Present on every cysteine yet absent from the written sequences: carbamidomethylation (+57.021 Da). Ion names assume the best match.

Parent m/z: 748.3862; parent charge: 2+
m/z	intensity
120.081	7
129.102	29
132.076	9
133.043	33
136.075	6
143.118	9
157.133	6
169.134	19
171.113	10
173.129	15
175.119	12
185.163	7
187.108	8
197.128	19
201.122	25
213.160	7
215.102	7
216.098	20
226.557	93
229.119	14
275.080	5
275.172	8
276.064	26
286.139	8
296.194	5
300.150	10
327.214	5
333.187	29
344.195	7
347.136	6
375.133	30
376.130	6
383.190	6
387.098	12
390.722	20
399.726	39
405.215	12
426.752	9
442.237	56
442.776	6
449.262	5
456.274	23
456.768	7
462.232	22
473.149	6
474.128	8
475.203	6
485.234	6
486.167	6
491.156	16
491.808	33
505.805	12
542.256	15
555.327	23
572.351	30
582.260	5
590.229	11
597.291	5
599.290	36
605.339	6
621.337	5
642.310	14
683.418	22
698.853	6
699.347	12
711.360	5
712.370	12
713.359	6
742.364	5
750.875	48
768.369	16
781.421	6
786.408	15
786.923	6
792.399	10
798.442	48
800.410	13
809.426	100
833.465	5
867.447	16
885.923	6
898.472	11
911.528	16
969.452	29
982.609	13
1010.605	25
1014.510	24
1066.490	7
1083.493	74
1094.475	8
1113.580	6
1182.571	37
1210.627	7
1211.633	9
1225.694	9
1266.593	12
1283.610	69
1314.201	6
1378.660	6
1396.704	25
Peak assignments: [(120.081, "imm. F"), (129.102, "y1-18"), (133.043, "imm. C(cam)"), (136.075, "imm. Y"), (143.118, "a2"), (171.113, "b2"), (275.172, "y2"), (286.139, "b3"), (383.190, "b4"), (698.853, "y12^2"), (711.360, "y5"), (768.369, "y6"), (867.447, "y7"), (1014.510, "y8"), (1113.580, "y9"), (1210.627, "y10"), (1211.633, "y10 M+1"), (1378.660, "y12-18"), (1396.704, "y12")]
Likeliest peptide: VADPVFVGYCIQK, probability 90%
Chemical formula: C69H106N16O19S
Theoretical neutral mass: 1494.7541 Da
Cleavages seen: 9 of 12
Source protein: UDP-N-acetylglucosamine diphosphorylase (FOMPIDRAFT_1150677, S8DVN1)
Protein positions: 268-280
Observed mass: 1494.758 Da

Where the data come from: Material from Fomitopsis pinicola was analysed. The proteins underwent trypsin digestion. The peptides were measured on Orbitrap Exploris 480.